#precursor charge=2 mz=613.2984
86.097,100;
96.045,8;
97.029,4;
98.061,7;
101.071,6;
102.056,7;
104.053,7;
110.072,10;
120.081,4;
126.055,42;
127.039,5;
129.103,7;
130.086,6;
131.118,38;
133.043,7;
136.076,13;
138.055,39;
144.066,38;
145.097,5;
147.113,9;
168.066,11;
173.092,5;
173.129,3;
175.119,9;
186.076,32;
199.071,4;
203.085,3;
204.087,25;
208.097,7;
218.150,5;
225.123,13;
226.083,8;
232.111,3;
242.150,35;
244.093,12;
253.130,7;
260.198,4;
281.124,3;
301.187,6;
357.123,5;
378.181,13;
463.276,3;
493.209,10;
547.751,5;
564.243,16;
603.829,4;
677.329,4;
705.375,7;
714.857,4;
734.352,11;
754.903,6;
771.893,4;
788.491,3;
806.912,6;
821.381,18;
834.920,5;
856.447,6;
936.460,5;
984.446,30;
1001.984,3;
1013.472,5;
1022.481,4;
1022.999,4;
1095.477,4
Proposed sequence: LQYSGIADC[+57.0215]AK 99%
Mods: carbamidomethylation on C9
Monoisotopic mass: 1224.5809 Da
Error: +1.1 ppm
Backbone bonds with an ion: 9 of 10
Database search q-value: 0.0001
Measured neutral mass: 1224.582 Da
Fragment matches: 86.097: imm(L/I), 101.071: imm(Q), 129.103: y1-H2O+, 130.086: y1-NH3+, 133.043: imm(C(cam)), 136.076: imm(Y), 147.113: y1+, 218.150: y2+, 225.123: b2-NH3+, 242.150: b2+, 378.181: y3+, 493.209: y4+, 547.751: y10-H2O++, 564.243: y5+, 677.329: y6+, 734.352: y7+, 821.381: y8+, 984.446: y9+, 1095.477: y10-NH3+

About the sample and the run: Cleavage enzyme: trypsin. Note that fragmentation was by HCD.